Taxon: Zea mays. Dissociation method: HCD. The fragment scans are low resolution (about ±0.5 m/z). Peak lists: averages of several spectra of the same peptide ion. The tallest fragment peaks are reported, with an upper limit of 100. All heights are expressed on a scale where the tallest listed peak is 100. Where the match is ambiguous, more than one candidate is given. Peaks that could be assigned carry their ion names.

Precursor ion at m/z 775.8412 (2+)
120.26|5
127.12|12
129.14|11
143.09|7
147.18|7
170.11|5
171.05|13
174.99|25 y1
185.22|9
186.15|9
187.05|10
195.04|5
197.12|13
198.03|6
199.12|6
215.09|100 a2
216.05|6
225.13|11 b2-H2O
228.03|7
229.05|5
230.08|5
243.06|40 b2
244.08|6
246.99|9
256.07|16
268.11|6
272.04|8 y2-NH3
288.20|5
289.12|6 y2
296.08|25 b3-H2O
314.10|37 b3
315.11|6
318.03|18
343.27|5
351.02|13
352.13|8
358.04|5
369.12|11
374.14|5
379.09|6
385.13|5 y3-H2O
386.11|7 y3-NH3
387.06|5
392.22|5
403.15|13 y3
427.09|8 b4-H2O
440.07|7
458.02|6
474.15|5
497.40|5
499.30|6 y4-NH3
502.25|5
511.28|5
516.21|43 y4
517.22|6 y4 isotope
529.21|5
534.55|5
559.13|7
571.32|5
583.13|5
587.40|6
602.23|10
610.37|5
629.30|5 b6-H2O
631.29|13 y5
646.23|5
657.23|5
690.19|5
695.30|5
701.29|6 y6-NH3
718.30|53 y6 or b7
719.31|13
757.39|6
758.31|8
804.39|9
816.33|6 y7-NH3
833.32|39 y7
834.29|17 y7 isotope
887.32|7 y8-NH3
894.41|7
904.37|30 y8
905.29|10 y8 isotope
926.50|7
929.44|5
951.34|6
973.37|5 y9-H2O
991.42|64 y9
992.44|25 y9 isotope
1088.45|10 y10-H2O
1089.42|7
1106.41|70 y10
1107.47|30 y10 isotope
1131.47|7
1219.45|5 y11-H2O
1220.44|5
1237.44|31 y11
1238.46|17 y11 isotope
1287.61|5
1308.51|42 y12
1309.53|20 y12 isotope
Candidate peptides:
- EIAMDSADSDLNNR	very strong
Molecular formula: C60H99N19O27S
Calculated monoisotopic mass: 1549.6678 Da
Intensity explained: 65%
Backbone bonds with an ion: 11 of 13
Order not shown by the fragments: E1-I2, D8-S9